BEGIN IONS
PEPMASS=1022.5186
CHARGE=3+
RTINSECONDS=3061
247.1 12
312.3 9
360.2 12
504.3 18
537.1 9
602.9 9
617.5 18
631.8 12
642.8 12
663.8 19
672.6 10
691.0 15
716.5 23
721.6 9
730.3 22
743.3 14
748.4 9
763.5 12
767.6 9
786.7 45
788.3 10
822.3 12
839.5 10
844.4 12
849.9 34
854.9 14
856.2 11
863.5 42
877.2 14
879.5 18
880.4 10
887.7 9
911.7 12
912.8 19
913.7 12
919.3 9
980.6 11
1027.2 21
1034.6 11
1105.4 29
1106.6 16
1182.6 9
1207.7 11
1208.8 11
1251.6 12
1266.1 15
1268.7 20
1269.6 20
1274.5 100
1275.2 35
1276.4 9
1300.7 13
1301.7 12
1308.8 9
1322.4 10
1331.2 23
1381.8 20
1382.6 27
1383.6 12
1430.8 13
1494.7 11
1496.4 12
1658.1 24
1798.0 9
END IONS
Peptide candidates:
  FVLVENQEGQEANLIISNSTYVINNEK (0.90)
Molecular formula: C134H213N35O47
Theoretical neutral mass: 3064.5353 Da
Intensity explained: 25%
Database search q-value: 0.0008
Source protein: Copper amine oxidase domain protein (Ccel_0901, B8I8P0)
Protein positions: 70-96
Neutral mass: 3064.534 Da
Order taken from the database: F1-V2, V4-N6, Q7-L14, S17-S19, N24-K27
Peak identities: [(247.1, "b2"), (360.2, "b3"), (504.3, "y4"), (617.5, "y5"), (716.5, "y6"), (786.7, "b14++"), (879.5, "y7"), (880.4, "y7 isotope"), (980.6, "y8"), (1034.6, "b19-H2O++"), (1182.6, "y21++"), (1268.7, "y11"), (1269.6, "y11 isotope"), (1381.8, "y12"), (1494.7, "y13"), (1798.0, "b16")]

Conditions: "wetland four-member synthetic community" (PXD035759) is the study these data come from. Recorded for this sample: organism: Ruminiclostridium cellulolyticum + Desulfovibrio vulgaris + Methanospirillum hungatei + Methanosaeta concilii; strain: H10 + Hildenborough + JF-1 + GP6; material: cells (quad-culture cell pellet); medium: modified VM medium with 10 g/L cellulose. The peptides come from proteins digested with trypsin. Peptides were fragmented with HCD and the spectra were recorded on LTQ Orbitrap Elite. MS2 resolution: low (0.5 m/z tolerance).